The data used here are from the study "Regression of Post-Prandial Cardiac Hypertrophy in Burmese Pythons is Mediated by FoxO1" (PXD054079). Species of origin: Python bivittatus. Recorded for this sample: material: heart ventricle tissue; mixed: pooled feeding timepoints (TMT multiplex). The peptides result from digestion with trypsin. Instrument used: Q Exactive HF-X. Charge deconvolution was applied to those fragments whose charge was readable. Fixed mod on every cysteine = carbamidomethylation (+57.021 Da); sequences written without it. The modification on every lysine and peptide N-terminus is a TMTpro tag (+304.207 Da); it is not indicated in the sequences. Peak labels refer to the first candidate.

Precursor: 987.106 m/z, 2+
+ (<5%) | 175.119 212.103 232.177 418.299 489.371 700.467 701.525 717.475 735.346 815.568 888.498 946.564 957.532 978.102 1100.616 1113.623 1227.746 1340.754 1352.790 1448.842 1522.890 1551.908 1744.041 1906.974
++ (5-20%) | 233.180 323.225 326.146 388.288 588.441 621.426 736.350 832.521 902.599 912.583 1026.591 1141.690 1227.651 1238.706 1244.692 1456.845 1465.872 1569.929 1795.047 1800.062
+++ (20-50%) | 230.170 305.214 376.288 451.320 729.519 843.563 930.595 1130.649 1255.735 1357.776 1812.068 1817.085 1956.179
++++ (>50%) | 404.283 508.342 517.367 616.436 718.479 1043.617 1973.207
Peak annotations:
212.103	internal PN
305.214	cleaved tag
326.146	internal PNN
376.288	a1
404.283	b1
451.320	y1
489.371	a2
508.342	y2
517.367	b2
588.441	a3
616.436	b3
621.426	y3
700.467	y4-H2O
701.525	a4
718.479	y4
729.519	b4
815.568	a5
832.521	y5
843.563	b5
902.599	a6
912.583	b6-H2O
930.595	b6
946.564	y6
978.102	parent-H2O++
1026.591	y7-NH3
1043.617	y7
1113.623	y8-NH3
1130.649	y8
1141.690	b8
1227.746	a9
1238.706	b9-NH3
1244.692	y9
1255.735	b9
1340.754	y10-NH3
1352.790	b10
1357.776	y10
1448.842	b11-NH3
1456.845	y11
1465.872	b11
1522.890	b12
1551.908	y12-H2O
1569.929	y12
1973.207	parent
Proposed sequence: VLVLNSPNNPLGK [99%]
PTMs: only the fixed ones; Calculated mass: 1972.1966 Da; Matched intensity: 84%; Bonds covered: 12 of 12; From protein: Kynurenine--oxoglutarate transaminase 1 (KYAT1, A0A9F2R1F5); Residues: 224-236; Protein's organism: Python bivittatus; Stretches of unproven order: none